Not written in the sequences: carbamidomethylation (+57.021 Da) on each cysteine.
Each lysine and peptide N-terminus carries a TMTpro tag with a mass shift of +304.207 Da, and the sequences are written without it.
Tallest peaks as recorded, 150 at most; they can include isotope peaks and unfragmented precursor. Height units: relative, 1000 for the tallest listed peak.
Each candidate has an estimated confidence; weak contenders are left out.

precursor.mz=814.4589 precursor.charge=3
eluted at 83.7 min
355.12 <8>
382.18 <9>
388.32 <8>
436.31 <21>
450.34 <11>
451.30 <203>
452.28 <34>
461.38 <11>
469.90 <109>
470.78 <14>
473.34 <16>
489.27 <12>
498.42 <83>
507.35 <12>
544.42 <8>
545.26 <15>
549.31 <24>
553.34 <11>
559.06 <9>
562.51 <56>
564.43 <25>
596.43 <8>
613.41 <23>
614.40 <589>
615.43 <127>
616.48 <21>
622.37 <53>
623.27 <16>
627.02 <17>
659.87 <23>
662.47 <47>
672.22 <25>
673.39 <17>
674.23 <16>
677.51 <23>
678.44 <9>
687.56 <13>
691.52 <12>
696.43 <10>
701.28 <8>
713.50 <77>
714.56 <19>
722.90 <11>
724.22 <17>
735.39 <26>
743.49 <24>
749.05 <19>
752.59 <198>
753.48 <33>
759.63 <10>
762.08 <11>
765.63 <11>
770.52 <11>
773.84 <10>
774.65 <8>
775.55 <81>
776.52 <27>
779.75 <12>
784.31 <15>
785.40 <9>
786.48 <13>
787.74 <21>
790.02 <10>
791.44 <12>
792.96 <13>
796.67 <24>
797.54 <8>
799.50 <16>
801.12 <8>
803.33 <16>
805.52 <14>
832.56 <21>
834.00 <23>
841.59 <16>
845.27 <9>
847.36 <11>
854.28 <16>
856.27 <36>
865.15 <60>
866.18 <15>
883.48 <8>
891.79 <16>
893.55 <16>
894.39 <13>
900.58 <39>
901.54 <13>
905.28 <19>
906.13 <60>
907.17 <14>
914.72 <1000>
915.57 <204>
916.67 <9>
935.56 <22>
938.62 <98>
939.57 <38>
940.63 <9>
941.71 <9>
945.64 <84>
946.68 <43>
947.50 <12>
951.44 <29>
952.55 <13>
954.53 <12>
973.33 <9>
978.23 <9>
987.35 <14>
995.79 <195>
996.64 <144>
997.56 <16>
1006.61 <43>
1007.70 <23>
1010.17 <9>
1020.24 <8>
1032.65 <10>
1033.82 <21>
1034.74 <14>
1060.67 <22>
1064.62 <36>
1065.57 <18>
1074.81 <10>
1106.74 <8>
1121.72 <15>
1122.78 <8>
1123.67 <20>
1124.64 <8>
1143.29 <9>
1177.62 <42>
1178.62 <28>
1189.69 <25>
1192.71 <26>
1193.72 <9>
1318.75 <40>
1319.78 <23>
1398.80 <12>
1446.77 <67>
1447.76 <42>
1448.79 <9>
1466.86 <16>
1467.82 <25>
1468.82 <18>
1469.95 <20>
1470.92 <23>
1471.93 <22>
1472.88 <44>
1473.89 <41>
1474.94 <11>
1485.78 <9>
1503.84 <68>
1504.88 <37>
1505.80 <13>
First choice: MILIGIDEEQGPQVYK
Confidence: 99%
Mods: only the fixed ones
Formula: C98[13C]14H183N21[15N]4O32S
Explained intensity: 61%
Organism: Homo sapiens
Precursor neutral mass: 2440.355 Da
Specificity: one end was not made by the enzyme
Stretches of unproven order: P12-Q13
Labelled peaks:
mz,ion
436.31,b1
451.30,y1
452.28,y1 iso1
469.90,y5^2+
498.42,y6^2+
549.31,b2
614.40,y2
615.43,y2 iso1
659.87,b9^2+
662.47,b3
713.50,y3
714.56,y3 iso1
752.59,b11^2+
775.55,b4
776.52,b4 iso1
832.56,b5
834.00,y12^2+
865.15,b13^2+
914.72,b14^2+
938.62,y5
939.57,y5 iso1
945.64,b6
946.68,b6 iso1
995.79,y6 or b15^2+
1060.67,b7
1123.67,y7
1124.64,y7 iso1
1189.69,b8
1318.75,b9
1319.78,b9 iso1
1446.77,b10
1447.76,b10 iso1
1503.84,b11
1504.88,b11 iso1

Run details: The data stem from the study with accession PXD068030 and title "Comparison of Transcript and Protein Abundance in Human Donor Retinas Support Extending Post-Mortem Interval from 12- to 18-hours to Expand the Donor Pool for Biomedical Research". Biological source: Homo sapiens. Retina punches were lysed in SDS/TEAB by bead beating and sonication, then S-Trap trypsin digested and TMTpro 16-plex labelled. The mixture was split into 20 online high-pH fractions, then run on low-pH 140-min RP LC on an Orbitrap Eclipse with SPS-MS3. Protein cleavage by trypsin. The spectra come from Orbitrap Eclipse, and fragmentation was by CID. MS2 resolution: low (0.5 m/z tolerance).